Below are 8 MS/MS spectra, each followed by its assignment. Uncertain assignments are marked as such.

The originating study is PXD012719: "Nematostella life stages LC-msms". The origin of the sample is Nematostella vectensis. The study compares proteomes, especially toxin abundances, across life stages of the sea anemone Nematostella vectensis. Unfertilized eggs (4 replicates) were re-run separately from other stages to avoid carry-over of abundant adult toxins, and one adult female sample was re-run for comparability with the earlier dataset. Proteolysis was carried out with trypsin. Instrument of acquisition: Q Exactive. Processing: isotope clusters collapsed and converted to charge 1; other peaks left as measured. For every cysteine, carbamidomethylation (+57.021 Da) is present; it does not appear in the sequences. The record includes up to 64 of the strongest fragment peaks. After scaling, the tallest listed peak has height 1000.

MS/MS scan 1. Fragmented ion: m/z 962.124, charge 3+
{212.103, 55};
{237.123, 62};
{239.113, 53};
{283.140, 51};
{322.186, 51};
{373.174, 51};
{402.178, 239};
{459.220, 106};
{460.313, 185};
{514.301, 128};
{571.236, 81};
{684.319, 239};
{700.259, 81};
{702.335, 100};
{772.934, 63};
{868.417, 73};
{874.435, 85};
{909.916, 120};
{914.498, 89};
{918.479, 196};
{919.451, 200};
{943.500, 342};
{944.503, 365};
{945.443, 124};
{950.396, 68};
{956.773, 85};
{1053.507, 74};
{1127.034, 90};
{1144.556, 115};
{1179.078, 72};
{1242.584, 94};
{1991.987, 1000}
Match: TYHTEFNPPKEHMKDDITGEPLER
Estimated confidence: strong
Monoisotopic mass: 2883.3498 Da
Intensity explained: 42%
Source protein: Adenylate kinase (NEMVEDRAFT_v1g140375, A7T0G9)
Protein positions: 149-172
Neutral mass: 2883.350 Da
Interpreted peaks:
{212.103, 55} internal NP;
{237.123, 62} a2;
{239.113, 53} internal HT;
{283.140, 51} unknown;
{322.186, 51} unknown;
{373.174, 51} unknown;
{402.178, 239} b3;
{459.220, 106} unknown;
{460.313, 185} unknown;
{514.301, 128} y4;
{571.236, 81} unknown;
{684.319, 239} unknown;
{700.259, 81} unknown;
{702.335, 100} y12²⁺;
{772.934, 63} unknown;
{868.417, 73} unknown;
{874.435, 85} unknown;
{909.916, 120} unknown;
{914.498, 89} y8;
{918.479, 196} unknown;
{919.451, 200} unknown;
{943.500, 342} unknown;
{944.503, 365} unknown;
{945.443, 124} unknown;
{950.396, 68} unknown;
{956.773, 85} unknown;
{1053.507, 74} y18²⁺;
{1127.034, 90} y19²⁺;
{1144.556, 115} y10;
{1179.078, 72} unknown;
{1242.584, 94} unknown;
{1991.987, 1000} y17

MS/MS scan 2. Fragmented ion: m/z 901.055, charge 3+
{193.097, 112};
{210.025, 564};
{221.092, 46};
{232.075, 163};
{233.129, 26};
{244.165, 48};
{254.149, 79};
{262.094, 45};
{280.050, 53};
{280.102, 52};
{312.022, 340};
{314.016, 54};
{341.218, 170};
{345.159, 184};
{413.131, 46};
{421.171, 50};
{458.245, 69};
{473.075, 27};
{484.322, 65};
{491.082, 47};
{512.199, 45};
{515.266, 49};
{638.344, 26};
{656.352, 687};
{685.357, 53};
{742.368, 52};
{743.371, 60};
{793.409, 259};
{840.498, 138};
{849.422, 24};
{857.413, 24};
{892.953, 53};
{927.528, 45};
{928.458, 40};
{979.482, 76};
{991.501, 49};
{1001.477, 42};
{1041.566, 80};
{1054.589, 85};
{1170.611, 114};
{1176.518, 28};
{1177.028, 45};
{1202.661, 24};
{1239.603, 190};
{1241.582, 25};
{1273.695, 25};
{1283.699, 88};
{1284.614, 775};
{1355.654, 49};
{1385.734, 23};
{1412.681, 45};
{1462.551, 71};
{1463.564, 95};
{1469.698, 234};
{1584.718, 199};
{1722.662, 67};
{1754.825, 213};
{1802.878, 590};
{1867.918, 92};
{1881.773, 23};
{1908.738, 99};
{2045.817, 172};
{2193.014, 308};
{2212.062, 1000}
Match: GYECPEERDYYPYWHPTPWR
Estimated confidence: strong
Monoisotopic mass: 2700.1492 Da
Intensity explained: 23%
Source protein: Protein DD3-3 (NEMVEDRAFT_v1g100529, A7S197)
Protein positions: 166-185
Neutral mass: 2700.143 Da
Interpreted peaks:
{193.097, 112} a2;
{210.025, 564} unknown;
{221.092, 46} b2;
{232.075, 163} unknown;
{233.129, 26} unknown;
{244.165, 48} unknown;
{254.149, 79} unknown;
{262.094, 45} unknown;
{280.050, 53} unknown;
{280.102, 52} unknown;
{312.022, 340} unknown;
{314.016, 54} unknown;
{341.218, 170} unknown;
{345.159, 184} unknown;
{413.131, 46} unknown;
{421.171, 50} unknown;
{458.245, 69} y3;
{473.075, 27} unknown;
{484.322, 65} unknown;
{491.082, 47} unknown;
{512.199, 45} unknown;
{515.266, 49} unknown;
{638.344, 26} y5-H2O;
{656.352, 687} y5;
{685.357, 53} unknown;
{742.368, 52} unknown;
{743.371, 60} unknown;
{793.409, 259} y6;
{840.498, 138} unknown;
{849.422, 24} unknown;
{857.413, 24} unknown;
{892.953, 53} unknown;
{927.528, 45} unknown;
{928.458, 40} unknown;
{979.482, 76} y7;
{991.501, 49} unknown;
{1001.477, 42} unknown;
{1041.566, 80} unknown;
{1054.589, 85} unknown;
{1170.611, 114} unknown;
{1176.518, 28} y17²⁺;
{1177.028, 45} y17²⁺ iso1;
{1202.661, 24} unknown;
{1239.603, 190} y9;
{1241.582, 25} unknown;
{1273.695, 25} unknown;
{1283.699, 88} unknown;
{1284.614, 775} unknown;
{1355.654, 49} unknown;
{1385.734, 23} unknown;
{1412.681, 45} unknown;
{1462.551, 71} b11;
{1463.564, 95} b11 iso1;
{1469.698, 234} unknown;
{1584.718, 199} unknown;
{1722.662, 67} b13;
{1754.825, 213} unknown;
{1802.878, 590} unknown;
{1867.918, 92} unknown;
{1881.773, 23} unknown;
{1908.738, 99} b14;
{2045.817, 172} b15;
{2193.014, 308} unknown;
{2212.062, 1000} unknown

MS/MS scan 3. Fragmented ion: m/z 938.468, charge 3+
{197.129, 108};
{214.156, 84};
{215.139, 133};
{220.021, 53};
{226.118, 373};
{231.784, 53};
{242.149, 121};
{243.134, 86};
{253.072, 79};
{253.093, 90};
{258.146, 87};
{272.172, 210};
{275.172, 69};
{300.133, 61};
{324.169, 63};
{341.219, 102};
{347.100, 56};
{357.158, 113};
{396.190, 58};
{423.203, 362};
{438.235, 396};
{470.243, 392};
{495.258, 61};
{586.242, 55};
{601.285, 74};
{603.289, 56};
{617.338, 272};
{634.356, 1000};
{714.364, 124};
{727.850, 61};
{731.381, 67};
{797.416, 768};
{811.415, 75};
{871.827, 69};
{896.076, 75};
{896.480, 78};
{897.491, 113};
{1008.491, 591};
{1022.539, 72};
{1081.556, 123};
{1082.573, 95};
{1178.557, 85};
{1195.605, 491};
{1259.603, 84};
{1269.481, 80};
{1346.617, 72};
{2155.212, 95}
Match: EIPQMIMLTFDDAINGQVYPVYQK
Estimated confidence: strong
Monoisotopic mass: 2812.3816 Da
Intensity explained: 59%
Source protein: NodB homology domain-containing protein (NEMVEDRAFT_v1g140878, A7T0W4)
Protein positions: 29-52
Neutral mass: 2812.382 Da
Interpreted peaks:
{197.129, 108} internal PV;
{214.156, 84} unknown;
{215.139, 133} a2;
{220.021, 53} unknown;
{226.118, 373} internal PQ;
{231.784, 53} unknown;
{242.149, 121} unknown;
{243.134, 86} b2;
{253.072, 79} unknown;
{253.093, 90} unknown;
{258.146, 87} y2-NH3;
{272.172, 210} unknown;
{275.172, 69} y2;
{300.133, 61} unknown;
{324.169, 63} unknown;
{341.219, 102} unknown;
{347.100, 56} unknown;
{357.158, 113} internal PQM;
{396.190, 58} unknown;
{423.203, 362} unknown;
{438.235, 396} y3;
{470.243, 392} internal IPQM;
{495.258, 61} unknown;
{586.242, 55} unknown;
{601.285, 74} internal PQMIM;
{603.289, 56} unknown;
{617.338, 272} y5-NH3;
{634.356, 1000} y5;
{714.364, 124} internal PQMIML;
{727.850, 61} unknown;
{731.381, 67} unknown;
{797.416, 768} y6;
{811.415, 75} unknown;
{871.827, 69} unknown;
{896.076, 75} unknown;
{896.480, 78} y7;
{897.491, 113} unknown;
{1008.491, 591} unknown;
{1022.539, 72} unknown;
{1081.556, 123} y9;
{1082.573, 95} unknown;
{1178.557, 85} unknown;
{1195.605, 491} y10;
{1259.603, 84} unknown;
{1269.481, 80} unknown;
{1346.617, 72} unknown;
{2155.212, 95} unknown

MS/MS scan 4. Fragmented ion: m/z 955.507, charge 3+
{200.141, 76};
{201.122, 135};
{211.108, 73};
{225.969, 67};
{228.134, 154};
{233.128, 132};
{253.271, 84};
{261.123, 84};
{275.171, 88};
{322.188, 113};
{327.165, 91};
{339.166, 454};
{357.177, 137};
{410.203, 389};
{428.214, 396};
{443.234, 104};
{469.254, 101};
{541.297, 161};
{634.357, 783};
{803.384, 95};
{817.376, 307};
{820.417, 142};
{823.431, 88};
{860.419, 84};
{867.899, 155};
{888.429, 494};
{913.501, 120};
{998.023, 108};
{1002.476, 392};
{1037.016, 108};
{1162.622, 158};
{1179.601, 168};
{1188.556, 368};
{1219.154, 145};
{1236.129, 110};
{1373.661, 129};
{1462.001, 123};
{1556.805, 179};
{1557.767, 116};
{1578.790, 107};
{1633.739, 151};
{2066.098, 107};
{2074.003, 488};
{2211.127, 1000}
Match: EVQALISEGIGLVWESYKLDPYVQK
Estimated confidence: strong
Monoisotopic mass: 2863.5008 Da
Intensity explained: 49%
Source protein: Dynein heavy chain, cytoplasmic (NEMVEDRAFT_v1g241316, A7RXA1)
Protein positions: 818-842
Neutral mass: 2863.499 Da
Interpreted peaks:
{200.141, 76} internal VQ-CO;
{201.122, 135} a2;
{211.108, 73} b2-H2O;
{225.969, 67} unknown;
{228.134, 154} internal VQ;
{233.128, 132} internal PY-CO;
{253.271, 84} unknown;
{261.123, 84} internal PY;
{275.171, 88} y2;
{322.188, 113} unknown;
{327.165, 91} unknown;
{339.166, 454} b3-H2O;
{357.177, 137} b3;
{410.203, 389} b4-H2O;
{428.214, 396} b4;
{443.234, 104} unknown;
{469.254, 101} unknown;
{541.297, 161} b5;
{634.357, 783} y5;
{803.384, 95} unknown;
{817.376, 307} unknown;
{820.417, 142} unknown;
{823.431, 88} unknown;
{860.419, 84} unknown;
{867.899, 155} unknown;
{888.429, 494} unknown;
{913.501, 120} unknown;
{998.023, 108} y17²⁺;
{1002.476, 392} unknown;
{1037.016, 108} unknown;
{1162.622, 158} y20²⁺;
{1179.601, 168} unknown;
{1188.556, 368} unknown;
{1219.154, 145} y21²⁺;
{1236.129, 110} unknown;
{1373.661, 129} unknown;
{1462.001, 123} unknown;
{1556.805, 179} unknown;
{1557.767, 116} unknown;
{1578.790, 107} unknown;
{1633.739, 151} unknown;
{2066.098, 107} unknown;
{2074.003, 488} unknown;
{2211.127, 1000} y19

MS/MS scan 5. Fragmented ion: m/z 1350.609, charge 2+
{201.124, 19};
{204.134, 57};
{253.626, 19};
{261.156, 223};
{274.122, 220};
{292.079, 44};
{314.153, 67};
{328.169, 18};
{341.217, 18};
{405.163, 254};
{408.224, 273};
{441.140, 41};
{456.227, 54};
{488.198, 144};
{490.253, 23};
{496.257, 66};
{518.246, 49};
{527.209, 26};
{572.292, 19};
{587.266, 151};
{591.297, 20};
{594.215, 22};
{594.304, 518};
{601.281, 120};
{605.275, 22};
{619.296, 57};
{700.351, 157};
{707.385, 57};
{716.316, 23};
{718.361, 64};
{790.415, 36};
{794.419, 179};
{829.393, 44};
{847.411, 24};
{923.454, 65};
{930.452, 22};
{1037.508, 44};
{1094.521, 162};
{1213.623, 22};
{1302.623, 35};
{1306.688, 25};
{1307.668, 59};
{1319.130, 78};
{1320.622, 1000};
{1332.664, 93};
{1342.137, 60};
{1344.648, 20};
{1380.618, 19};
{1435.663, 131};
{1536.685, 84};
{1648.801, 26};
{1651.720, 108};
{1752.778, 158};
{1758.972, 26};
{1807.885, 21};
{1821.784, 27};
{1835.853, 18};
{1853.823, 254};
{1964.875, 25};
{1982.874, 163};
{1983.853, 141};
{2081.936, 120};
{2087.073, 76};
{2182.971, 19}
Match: LCMLTVETTDTDPEGNESIWFGGK
Estimated confidence: very strong
Monoisotopic mass: 2699.2095 Da
Intensity explained: 78%
Source protein: Dimethylglycine dehydrogenase, mitochondrial (NEMVEDRAFT_v1g243380, A7S7H8)
Protein positions: 774-797
Neutral mass: 2699.203 Da
Interpreted peaks:
{201.124, 19} internal TV;
{204.134, 57} y2;
{253.626, 19} unknown;
{261.156, 223} y3;
{274.122, 220} b2;
{292.079, 44} internal CM;
{314.153, 67} unknown;
{328.169, 18} unknown;
{341.217, 18} unknown;
{405.163, 254} b3;
{408.224, 273} y4;
{441.140, 41} unknown;
{456.227, 54} unknown;
{488.198, 144} unknown;
{490.253, 23} a4;
{496.257, 66} unknown;
{518.246, 49} b4;
{527.209, 26} internal PEGNE;
{572.292, 19} unknown;
{587.266, 151} unknown;
{591.297, 20} a5;
{594.215, 22} unknown;
{594.304, 518} y5;
{601.281, 120} b5-H2O;
{605.275, 22} unknown;
{619.296, 57} b5;
{700.351, 157} b6-H2O;
{707.385, 57} y6;
{716.316, 23} unknown;
{718.361, 64} b6;
{790.415, 36} unknown;
{794.419, 179} y7;
{829.393, 44} b7-H2O;
{847.411, 24} b7;
{923.454, 65} y8;
{930.452, 22} b8-H2O;
{1037.508, 44} y9;
{1094.521, 162} y10;
{1213.623, 22} unknown;
{1302.623, 35} y12-H2O;
{1306.688, 25} unknown;
{1307.668, 59} unknown;
{1319.130, 78} unknown;
{1320.622, 1000} y12;
{1332.664, 93} unknown;
{1342.137, 60} unknown;
{1344.648, 20} unknown;
{1380.618, 19} b12;
{1435.663, 131} y13;
{1536.685, 84} y14;
{1648.801, 26} unknown;
{1651.720, 108} y15;
{1752.778, 158} y16;
{1758.972, 26} unknown;
{1807.885, 21} unknown;
{1821.784, 27} unknown;
{1835.853, 18} unknown;
{1853.823, 254} y17;
{1964.875, 25} y18-H2O;
{1982.874, 163} y18;
{1983.853, 141} unknown;
{2081.936, 120} y19;
{2087.073, 76} unknown;
{2182.971, 19} y20

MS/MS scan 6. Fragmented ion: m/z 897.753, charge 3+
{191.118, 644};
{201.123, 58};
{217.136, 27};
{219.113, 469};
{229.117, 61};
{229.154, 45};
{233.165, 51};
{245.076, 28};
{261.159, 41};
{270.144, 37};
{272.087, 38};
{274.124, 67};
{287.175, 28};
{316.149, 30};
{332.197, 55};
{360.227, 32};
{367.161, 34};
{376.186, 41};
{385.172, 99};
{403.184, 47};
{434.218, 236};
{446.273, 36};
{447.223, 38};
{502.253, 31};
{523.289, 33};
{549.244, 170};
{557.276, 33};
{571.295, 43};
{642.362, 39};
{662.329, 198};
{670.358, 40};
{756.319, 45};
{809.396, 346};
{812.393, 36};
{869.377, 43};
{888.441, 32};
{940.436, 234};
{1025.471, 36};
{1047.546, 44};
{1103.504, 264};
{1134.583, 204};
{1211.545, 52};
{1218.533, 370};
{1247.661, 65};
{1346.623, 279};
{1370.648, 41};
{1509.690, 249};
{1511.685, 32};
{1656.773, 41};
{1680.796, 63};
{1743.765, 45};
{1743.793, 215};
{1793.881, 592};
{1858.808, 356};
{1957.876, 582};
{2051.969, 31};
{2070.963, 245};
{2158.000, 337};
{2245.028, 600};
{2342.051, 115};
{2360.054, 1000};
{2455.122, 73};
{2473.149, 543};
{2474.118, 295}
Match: AFLDSSIVDSFYKDYMFLDCVR
Estimated confidence: very strong
Monoisotopic mass: 2690.2397 Da
Intensity explained: 77%
Source protein: Serine/threonine-protein phosphatase 2A activator (NEMVEDRAFT_v1g175766, A7SZJ1)
Protein positions: 227-248
Neutral mass: 2690.237 Da
Interpreted peaks:
{191.118, 644} a2;
{201.123, 58} internal SI;
{217.136, 27} unknown;
{219.113, 469} b2;
{229.117, 61} internal LD;
{229.154, 45} unknown;
{233.165, 51} internal FL-CO;
{245.076, 28} unknown;
{261.159, 41} internal FL;
{270.144, 37} unknown;
{272.087, 38} unknown;
{274.124, 67} unknown;
{287.175, 28} unknown;
{316.149, 30} internal LDS;
{332.197, 55} b3;
{360.227, 32} unknown;
{367.161, 34} unknown;
{376.186, 41} internal FLD;
{385.172, 99} unknown;
{403.184, 47} internal LDSS;
{434.218, 236} y3;
{446.273, 36} unknown;
{447.223, 38} b4;
{502.253, 31} unknown;
{523.289, 33} unknown;
{549.244, 170} y4;
{557.276, 33} unknown;
{571.295, 43} unknown;
{642.362, 39} unknown;
{662.329, 198} y5;
{670.358, 40} unknown;
{756.319, 45} unknown;
{809.396, 346} y6;
{812.393, 36} unknown;
{869.377, 43} unknown;
{888.441, 32} unknown;
{940.436, 234} y7;
{1025.471, 36} unknown;
{1047.546, 44} unknown;
{1103.504, 264} y8;
{1134.583, 204} unknown;
{1211.545, 52} unknown;
{1218.533, 370} y9;
{1247.661, 65} unknown;
{1346.623, 279} y10;
{1370.648, 41} unknown;
{1509.690, 249} y11;
{1511.685, 32} unknown;
{1656.773, 41} unknown;
{1680.796, 63} unknown;
{1743.765, 45} unknown;
{1743.793, 215} y13;
{1793.881, 592} unknown;
{1858.808, 356} y14;
{1957.876, 582} y15;
{2051.969, 31} unknown;
{2070.963, 245} y16;
{2158.000, 337} y17;
{2245.028, 600} y18;
{2342.051, 115} y19-H2O;
{2360.054, 1000} y19;
{2455.122, 73} y20-H2O;
{2473.149, 543} y20;
{2474.118, 295} unknown

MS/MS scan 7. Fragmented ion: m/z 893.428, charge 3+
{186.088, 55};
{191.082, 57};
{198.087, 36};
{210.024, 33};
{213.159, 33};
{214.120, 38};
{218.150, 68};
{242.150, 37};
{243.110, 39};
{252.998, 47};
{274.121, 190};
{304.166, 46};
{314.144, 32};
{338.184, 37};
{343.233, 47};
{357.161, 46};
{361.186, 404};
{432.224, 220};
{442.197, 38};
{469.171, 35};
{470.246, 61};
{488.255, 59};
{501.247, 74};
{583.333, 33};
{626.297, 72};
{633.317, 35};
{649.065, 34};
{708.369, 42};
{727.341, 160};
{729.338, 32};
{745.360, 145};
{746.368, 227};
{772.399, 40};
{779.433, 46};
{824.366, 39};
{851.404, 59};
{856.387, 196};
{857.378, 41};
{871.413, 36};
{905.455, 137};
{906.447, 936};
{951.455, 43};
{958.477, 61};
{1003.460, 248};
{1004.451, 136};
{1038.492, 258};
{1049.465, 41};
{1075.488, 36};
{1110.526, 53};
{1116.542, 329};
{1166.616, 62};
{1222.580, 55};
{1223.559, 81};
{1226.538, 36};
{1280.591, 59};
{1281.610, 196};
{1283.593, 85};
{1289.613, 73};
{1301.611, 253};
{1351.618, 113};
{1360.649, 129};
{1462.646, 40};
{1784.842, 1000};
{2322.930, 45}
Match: ICLTLYGDGAANQGQLFETYNMAK
Estimated confidence: strong
Monoisotopic mass: 2677.2516 Da
Intensity explained: 24%
Source protein: Pyruvate dehydrogenase E1 component subunit alpha (NEMVEDRAFT_v1g233533, A7SRY1)
Protein positions: 192-215
Neutral mass: 2677.262 Da
Interpreted peaks:
{186.088, 55} unknown;
{191.082, 57} unknown;
{198.087, 36} unknown;
{210.024, 33} unknown;
{213.159, 33} unknown;
{214.120, 38} unknown;
{218.150, 68} y2;
{242.150, 37} unknown;
{243.110, 39} unknown;
{252.998, 47} unknown;
{274.121, 190} b2;
{304.166, 46} unknown;
{314.144, 32} internal ANQ;
{338.184, 37} unknown;
{343.233, 47} unknown;
{357.161, 46} unknown;
{361.186, 404} unknown;
{432.224, 220} unknown;
{442.197, 38} unknown;
{469.171, 35} unknown;
{470.246, 61} b4-H2O;
{488.255, 59} b4;
{501.247, 74} unknown;
{583.333, 33} b5-H2O;
{626.297, 72} y5;
{633.317, 35} unknown;
{649.065, 34} unknown;
{708.369, 42} unknown;
{727.341, 160} y6;
{729.338, 32} unknown;
{745.360, 145} unknown;
{746.368, 227} unknown;
{772.399, 40} unknown;
{779.433, 46} unknown;
{824.366, 39} unknown;
{851.404, 59} unknown;
{856.387, 196} y7;
{857.378, 41} unknown;
{871.413, 36} unknown;
{905.455, 137} unknown;
{906.447, 936} unknown;
{951.455, 43} unknown;
{958.477, 61} unknown;
{1003.460, 248} y8;
{1004.451, 136} unknown;
{1038.492, 258} unknown;
{1049.465, 41} unknown;
{1075.488, 36} unknown;
{1110.526, 53} unknown;
{1116.542, 329} y9;
{1166.616, 62} unknown;
{1222.580, 55} unknown;
{1223.559, 81} unknown;
{1226.538, 36} unknown;
{1280.591, 59} unknown;
{1281.610, 196} unknown;
{1283.593, 85} y11-H2O;
{1289.613, 73} unknown;
{1301.611, 253} y11;
{1351.618, 113} unknown;
{1360.649, 129} unknown;
{1462.646, 40} unknown;
{1784.842, 1000} unknown;
{2322.930, 45} unknown

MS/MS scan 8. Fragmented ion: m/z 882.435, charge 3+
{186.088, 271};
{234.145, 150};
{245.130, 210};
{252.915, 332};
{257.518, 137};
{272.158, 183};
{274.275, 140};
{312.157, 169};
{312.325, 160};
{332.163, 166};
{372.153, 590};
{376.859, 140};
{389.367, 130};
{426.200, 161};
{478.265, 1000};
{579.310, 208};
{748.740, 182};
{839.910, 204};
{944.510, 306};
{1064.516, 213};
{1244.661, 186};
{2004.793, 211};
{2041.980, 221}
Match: NAADVPFLWAISTLQM[Oxidation]YETPFSK
Estimated confidence: weak
Neutral mass: 2644.283 Da
Interpreted peaks:
{186.088, 271} b2;
{234.145, 150} y2;
{245.130, 210} unknown;
{252.915, 332} unknown;
{257.518, 137} unknown;
{272.158, 183} unknown;
{274.275, 140} unknown;
{312.157, 169} internal DVP;
{312.325, 160} unknown;
{332.163, 166} internal PFS;
{372.153, 590} b4;
{376.859, 140} unknown;
{389.367, 130} unknown;
{426.200, 161} unknown;
{478.265, 1000} y4;
{579.310, 208} y5;
{748.740, 182} unknown;
{839.910, 204} unknown;
{944.510, 306} unknown;
{1064.516, 213} unknown;
{1244.661, 186} unknown;
{2004.793, 211} unknown;
{2041.980, 221} unknown